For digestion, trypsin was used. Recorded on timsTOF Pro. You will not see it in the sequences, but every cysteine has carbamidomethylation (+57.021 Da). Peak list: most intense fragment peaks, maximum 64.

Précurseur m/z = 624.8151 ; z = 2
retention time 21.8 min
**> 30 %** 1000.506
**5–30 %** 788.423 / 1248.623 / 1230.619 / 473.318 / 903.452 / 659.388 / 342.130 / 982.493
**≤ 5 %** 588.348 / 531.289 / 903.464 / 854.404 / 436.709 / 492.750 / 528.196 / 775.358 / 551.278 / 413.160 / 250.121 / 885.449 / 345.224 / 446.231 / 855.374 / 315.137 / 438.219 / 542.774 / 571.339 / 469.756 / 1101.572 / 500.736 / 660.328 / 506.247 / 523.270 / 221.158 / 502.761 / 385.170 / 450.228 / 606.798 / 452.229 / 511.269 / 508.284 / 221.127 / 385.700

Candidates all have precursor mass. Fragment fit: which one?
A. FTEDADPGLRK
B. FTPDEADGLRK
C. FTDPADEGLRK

B, namely FTPDEADGLRK.

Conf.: 99%
Peak annotations: 221.13 (a2), 342.13 (internal-PDE), 452.23 (y8 2+), 473.32 (y4), 528.20 (internal-PDEAD), 542.77 (y10-NH3 2+), 551.28 (y10 2+), 588.35 (y5), 659.39 (y6), 788.42 (y7), 885.45 (y8-H2O), 903.45 (y8), 982.49 (y9-H2O), 1000.51 (y9), 1101.57 (y10), 1248.62 (prec)